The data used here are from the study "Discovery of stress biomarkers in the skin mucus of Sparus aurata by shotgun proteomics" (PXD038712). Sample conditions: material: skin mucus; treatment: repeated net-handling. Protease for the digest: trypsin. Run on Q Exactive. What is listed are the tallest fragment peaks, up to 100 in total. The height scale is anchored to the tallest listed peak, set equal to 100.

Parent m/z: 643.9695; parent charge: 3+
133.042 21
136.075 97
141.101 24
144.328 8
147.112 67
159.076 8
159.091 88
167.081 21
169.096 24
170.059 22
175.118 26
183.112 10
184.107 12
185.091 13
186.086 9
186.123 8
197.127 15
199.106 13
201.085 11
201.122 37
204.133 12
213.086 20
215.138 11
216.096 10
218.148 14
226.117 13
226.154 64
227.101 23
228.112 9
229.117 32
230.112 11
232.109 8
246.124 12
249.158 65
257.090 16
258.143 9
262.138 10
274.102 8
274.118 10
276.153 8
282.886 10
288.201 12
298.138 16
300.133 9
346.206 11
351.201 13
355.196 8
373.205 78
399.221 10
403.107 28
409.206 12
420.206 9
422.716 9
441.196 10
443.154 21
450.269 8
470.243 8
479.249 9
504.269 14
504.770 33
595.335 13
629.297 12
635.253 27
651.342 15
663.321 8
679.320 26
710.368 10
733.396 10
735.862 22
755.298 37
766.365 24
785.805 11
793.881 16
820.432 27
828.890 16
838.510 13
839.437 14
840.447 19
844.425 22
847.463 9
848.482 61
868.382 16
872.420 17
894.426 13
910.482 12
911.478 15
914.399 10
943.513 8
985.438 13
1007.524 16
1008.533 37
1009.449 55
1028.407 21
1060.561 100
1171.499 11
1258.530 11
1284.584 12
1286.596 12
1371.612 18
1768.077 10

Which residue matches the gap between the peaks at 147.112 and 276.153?
The residue matching the gap of 129.041 is glutamate (E), residue mass 129.043.

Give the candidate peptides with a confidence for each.
WSADLAPEREC[+57.0215]EIPEK (prob. 0.99)

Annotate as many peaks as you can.
133.042 (imm. C(cam)), 147.112 (y1), 159.091 (imm. W), 246.124 (a2), 258.143 (y2-H2O), 274.118 (b2), 276.153 (y2), 355.196 (y3-H2O), 373.205 (y3), 679.320 (y11++), 735.862 (y12++), 828.890 (y14++), 1286.596 (y10)

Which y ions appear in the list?
y1, y2, y3, y10, y11, y12 and y14.